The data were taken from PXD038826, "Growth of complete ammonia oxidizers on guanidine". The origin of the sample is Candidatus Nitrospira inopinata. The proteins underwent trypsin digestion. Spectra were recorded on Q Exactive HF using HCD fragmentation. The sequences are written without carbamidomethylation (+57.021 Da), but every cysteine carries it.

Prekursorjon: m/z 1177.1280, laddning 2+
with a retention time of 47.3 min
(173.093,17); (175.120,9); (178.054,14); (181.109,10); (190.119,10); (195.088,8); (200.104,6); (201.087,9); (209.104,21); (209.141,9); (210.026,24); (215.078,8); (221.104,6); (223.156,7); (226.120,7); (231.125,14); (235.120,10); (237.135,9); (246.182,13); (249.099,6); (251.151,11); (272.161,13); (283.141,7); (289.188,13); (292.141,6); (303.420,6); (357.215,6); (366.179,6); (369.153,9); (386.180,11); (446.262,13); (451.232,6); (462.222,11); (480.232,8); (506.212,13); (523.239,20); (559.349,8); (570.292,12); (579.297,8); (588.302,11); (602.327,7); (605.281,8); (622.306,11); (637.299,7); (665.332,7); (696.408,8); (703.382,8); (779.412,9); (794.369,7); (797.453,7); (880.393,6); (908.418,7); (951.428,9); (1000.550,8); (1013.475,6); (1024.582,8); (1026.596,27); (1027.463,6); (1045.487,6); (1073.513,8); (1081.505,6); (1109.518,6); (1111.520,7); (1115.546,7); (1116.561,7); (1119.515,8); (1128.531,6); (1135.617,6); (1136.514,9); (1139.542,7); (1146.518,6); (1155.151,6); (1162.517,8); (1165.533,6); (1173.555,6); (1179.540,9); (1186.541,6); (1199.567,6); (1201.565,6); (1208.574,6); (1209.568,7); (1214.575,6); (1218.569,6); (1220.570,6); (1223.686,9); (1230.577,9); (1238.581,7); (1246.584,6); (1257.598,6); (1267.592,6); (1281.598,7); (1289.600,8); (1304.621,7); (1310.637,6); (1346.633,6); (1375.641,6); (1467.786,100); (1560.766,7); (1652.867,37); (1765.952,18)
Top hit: SLSSNVLGQPSQEPLLTAEQVR, probability 0.90
Molecular formula: C100H169N29O36 | Share of listed intensity explained: 25% | Bond coverage: 7 of 21 | From protein: Biotin carboxyl carrier protein of acetyl-CoA carboxylase (accB, A0A0S4KYU8) | Residues whose order the peaks leave open: S1-V6, G8-Q9, P10-E13, P14-L16, A18-V21
Peak labels: {"y13": 1467.79, "y15": 1652.87, "y9": 1026.60, "y16": 1765.95, "b6-H2O": 570.29, "b6": 588.30, "y1": 175.12, "y6": 703.38, "int. GQP": 283.14, "y5": 602.33, "b13-NH3": 1310.64}